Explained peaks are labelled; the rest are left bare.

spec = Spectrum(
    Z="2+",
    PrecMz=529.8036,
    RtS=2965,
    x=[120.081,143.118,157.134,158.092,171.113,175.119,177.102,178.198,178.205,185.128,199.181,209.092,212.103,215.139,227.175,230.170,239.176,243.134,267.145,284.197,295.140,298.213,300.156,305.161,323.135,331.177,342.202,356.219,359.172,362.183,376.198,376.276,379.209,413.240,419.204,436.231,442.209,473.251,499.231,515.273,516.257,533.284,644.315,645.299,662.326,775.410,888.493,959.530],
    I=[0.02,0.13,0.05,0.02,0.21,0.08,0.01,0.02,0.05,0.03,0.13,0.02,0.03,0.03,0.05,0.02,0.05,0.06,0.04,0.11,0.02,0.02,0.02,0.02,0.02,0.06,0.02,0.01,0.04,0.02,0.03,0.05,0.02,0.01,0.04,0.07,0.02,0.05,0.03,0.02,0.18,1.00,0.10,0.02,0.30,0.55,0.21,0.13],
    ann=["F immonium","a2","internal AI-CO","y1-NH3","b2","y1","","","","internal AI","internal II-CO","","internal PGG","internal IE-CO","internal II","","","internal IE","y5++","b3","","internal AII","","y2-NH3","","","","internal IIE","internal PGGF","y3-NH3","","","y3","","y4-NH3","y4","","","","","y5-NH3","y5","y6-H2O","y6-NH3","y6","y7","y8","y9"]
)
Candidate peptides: {"VAIIEPGGFR": "99%"}
Formula: C49H79N13O13
Monoisotopic mass: 1057.5920 Da
Mass error: +0.6 ppm
Matched intensity: 88%

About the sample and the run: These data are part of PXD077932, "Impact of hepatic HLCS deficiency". The sample comes from Mus musculus. Sample details: run type: fraction series; material: liver; genotype: Hlcs floxed; time: 24 h fasted; tmt mix: eGFP-injected control and iCre-injected Hlcs liver knockout; fraction: 11. Cleavage enzyme: trypsin. Fragmentation by HCD; spectra measured on Orbitrap Fusion Lumos.